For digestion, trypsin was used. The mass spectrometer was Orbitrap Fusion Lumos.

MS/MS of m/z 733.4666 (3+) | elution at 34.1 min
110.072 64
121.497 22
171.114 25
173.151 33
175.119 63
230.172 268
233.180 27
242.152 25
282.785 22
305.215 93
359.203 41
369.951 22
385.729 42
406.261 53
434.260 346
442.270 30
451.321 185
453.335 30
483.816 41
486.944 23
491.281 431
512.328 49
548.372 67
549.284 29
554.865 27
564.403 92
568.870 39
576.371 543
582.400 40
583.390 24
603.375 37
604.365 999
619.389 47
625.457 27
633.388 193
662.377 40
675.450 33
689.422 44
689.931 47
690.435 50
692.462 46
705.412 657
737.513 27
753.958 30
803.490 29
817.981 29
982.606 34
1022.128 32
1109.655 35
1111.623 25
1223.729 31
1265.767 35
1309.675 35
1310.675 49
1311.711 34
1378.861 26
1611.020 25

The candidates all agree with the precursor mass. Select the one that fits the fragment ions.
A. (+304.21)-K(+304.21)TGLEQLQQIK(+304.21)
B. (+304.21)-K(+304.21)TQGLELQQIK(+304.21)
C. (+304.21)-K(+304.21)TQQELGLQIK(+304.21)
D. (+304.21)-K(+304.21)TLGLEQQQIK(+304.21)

Choice B, (+304.21)-K(+304.21)TQGLELQQIK(+304.21). Number of matched b and y ions: 10 for A, 13 for B, 8 for C and 8 for D.

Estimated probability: 99%
Peak identities: b6²⁺ 633.388; y1 451.321; intact tag 305.215; y2 564.403; b7²⁺ M+1 690.435; b4²⁺ 512.328; b7²⁺ 689.931; y3 692.462; b3²⁺ 483.816; b5²⁺ 568.870; b6 1265.767; b8²⁺ 753.958; b9²⁺ 817.981; y4-NH3 803.490; b1 737.513; b7 1378.861